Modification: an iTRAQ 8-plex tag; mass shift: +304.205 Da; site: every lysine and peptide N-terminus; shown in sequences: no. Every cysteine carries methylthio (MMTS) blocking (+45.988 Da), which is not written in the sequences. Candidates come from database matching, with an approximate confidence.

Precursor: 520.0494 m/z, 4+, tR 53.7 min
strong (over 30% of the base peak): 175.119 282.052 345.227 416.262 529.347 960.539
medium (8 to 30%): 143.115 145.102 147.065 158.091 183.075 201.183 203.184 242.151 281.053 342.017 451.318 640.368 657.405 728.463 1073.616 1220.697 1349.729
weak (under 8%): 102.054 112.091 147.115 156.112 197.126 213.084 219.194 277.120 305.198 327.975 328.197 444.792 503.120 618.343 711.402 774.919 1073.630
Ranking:
#1 SSRLPDIFEAQIAGLR: almost certain, 99%
Elemental formula: C85[13C]7H153N26[15N]O27; Intensity explained: 64%; Backbone bonds with an ion: 9 of 15; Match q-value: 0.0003; Protein's organism: Homo sapiens
Peak assignments: {"102.054": "imm E", "158.091": "y1-NH3", "175.119": "y1", "242.151": "int(QI)", "277.120": "int(FE)", "328.197": "y3-NH3", "345.227": "y3", "416.262": "y4", "529.347": "y5", "618.343": "b3-NH3", "640.368": "y6-NH3", "657.405": "y6", "774.919": "b11++", "960.539": "b6", "1073.630": "b7", "1220.697": "b8", "1349.729": "b9"}

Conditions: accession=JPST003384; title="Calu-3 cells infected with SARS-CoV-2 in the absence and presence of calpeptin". This sample is of Homo sapiens origin. Sample details: strain: Calu-3; material: cells. The proteins had been digested by trypsin. Mass spectrometer used: TripleTOF 5600.